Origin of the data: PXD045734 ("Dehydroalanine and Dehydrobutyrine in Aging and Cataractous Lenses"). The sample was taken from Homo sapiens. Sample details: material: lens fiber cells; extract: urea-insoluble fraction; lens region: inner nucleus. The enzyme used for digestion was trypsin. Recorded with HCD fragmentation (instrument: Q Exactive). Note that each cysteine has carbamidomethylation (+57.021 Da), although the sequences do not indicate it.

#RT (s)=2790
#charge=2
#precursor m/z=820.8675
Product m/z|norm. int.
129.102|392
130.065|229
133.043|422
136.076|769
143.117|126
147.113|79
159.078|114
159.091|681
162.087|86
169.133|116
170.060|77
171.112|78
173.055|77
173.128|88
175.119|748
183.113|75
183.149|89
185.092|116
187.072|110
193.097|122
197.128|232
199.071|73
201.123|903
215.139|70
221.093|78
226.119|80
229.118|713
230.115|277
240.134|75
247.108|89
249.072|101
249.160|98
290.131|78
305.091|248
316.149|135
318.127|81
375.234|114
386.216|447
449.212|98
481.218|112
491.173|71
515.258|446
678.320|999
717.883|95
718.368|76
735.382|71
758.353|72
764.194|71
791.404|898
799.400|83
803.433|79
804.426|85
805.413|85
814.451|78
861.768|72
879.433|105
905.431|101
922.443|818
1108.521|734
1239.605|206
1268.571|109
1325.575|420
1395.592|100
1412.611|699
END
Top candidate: VESGCWMLYERPN
Est. probability: 50%
Next best: VESGCWMIYERPN (confidence 50%)
These differ only by I and L, which have the same mass.
Measured neutral mass: 1639.720 Da
Marked peaks (first sequence): {"230.115": "y2", "386.216": "y3", "515.258": "y4", "678.320": "y5", "791.404": "y6", "922.443": "y7", "1108.521": "y8", "1268.571": "y9", "1325.575": "y10", "1412.611": "y11", "229.118": "b2", "316.149": "b3", "905.431": "y7-NH3", "1395.592": "y11-NH3", "201.123": "a2", "290.131": "int. WM-CO", "305.091": "int. SGC", "318.127": "int. WM", "449.212": "int. YER", "491.173": "int. SGCW", "133.043": "C(cam) immonium", "136.076": "Y immonium", "159.091": "W immonium"}